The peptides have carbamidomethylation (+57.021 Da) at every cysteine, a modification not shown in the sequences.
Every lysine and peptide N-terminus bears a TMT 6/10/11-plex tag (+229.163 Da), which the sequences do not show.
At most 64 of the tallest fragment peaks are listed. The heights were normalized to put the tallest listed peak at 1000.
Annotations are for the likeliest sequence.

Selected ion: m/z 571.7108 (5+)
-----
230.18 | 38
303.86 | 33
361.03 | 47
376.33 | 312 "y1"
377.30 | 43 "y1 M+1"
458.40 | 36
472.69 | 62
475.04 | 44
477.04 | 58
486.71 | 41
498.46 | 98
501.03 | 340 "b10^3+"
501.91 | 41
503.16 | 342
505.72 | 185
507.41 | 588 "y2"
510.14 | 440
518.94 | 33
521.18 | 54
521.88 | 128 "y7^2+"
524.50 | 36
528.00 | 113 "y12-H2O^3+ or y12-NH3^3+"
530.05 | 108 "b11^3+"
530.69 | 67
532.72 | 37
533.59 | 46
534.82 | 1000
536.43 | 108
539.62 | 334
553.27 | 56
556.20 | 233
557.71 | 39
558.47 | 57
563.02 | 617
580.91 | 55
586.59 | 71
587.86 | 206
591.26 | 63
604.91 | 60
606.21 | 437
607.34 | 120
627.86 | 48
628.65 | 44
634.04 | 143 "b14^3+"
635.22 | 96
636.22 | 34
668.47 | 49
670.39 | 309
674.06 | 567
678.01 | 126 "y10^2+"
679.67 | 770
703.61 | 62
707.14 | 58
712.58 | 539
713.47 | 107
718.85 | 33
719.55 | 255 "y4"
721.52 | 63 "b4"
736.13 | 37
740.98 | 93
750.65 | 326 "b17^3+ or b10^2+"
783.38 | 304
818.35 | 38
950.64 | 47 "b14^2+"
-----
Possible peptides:
  YQLSIHEREDSPQSHVLVMK [very strong, 99%]
Modified residues: only the fixed ones
Chemical formula: C120[13C]8H206N32[15N]2O37S
Error: -1.3 ppm
Share of listed intensity explained: 24%
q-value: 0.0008
Protein: Sodium/potassium-transporting ATPase subunit alpha-2 (Atp1a2, Q6PIE5)
Protein positions: 486-505

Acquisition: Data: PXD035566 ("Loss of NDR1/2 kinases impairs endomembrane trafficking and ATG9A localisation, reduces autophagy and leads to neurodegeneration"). This one is from Mus musculus. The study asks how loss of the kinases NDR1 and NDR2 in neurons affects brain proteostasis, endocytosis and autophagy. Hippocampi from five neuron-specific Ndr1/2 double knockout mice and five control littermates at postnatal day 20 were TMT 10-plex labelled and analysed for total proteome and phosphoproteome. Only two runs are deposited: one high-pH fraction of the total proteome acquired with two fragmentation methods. Experimental condition: strain: C57BL/6J background; material: hippocampus; time: postnatal day 20; extract: total proteome (phospho-enrichment flow-through), high-pH reversed-phase fraction; tmt mix: 5 control and 5 Ndr1/2 double knockout hippocampi; fraction: high-pH fraction 4. The proteins had been digested by trypsin. Data were collected with CID fragmentation on Orbitrap Eclipse. The fragment scans are low resolution (about ±0.5 m/z).